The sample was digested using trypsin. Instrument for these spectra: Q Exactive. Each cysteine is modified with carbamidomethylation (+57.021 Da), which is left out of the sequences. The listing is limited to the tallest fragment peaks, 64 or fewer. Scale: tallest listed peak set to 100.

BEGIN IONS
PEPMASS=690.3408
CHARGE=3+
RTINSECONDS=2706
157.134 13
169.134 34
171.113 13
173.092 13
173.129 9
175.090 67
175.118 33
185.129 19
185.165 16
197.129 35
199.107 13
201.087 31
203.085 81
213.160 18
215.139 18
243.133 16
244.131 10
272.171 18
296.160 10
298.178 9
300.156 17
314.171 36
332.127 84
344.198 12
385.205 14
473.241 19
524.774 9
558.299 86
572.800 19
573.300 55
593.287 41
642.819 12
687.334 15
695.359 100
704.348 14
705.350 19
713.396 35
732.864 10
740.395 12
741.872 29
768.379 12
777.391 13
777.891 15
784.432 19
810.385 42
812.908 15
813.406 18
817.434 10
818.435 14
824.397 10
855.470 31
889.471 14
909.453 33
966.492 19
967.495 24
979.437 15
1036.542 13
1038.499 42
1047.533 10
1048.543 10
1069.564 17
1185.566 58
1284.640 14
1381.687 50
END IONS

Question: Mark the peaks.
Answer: 175.118 (y1), 558.299 (y5), 695.359 (y6), 810.385 (y7), 909.453 (y8), 1038.499 (y9), 1185.566 (y10), 593.287 (y10^2), 1284.640 (y11), 642.819 (y11^2), 1381.687 (y12), 741.872 (y13^2), 777.391 (y14^2), 812.908 (y15^2), 203.085 (b2), 332.127 (b3), 732.864 (y13-18^2), 768.379 (y14-18^2), 175.090 (a2), 157.134 (internal LA-28), 169.134 (internal PV-28), 171.113 (internal TP-28), 173.092 (internal AT), 185.129 (internal LA), 197.129 (internal PV), 199.107 (internal TP), 201.087 (internal AE), 215.139 (internal EL-28), 243.133 (internal EL), 244.131 (internal AAT), 296.160 (internal AEL-18), 298.178 (internal TPV), 314.171 (internal AEL), 344.198 (internal PVF), 473.241 (internal PVFE), 687.334 (internal PVFEVD), 777.891 (y14^2 isotope), 813.406 (y15^2 isotope)

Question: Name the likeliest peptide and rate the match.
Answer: MAELAATPVFEVDHPASQR - 99%

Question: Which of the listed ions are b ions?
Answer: b2 and b3.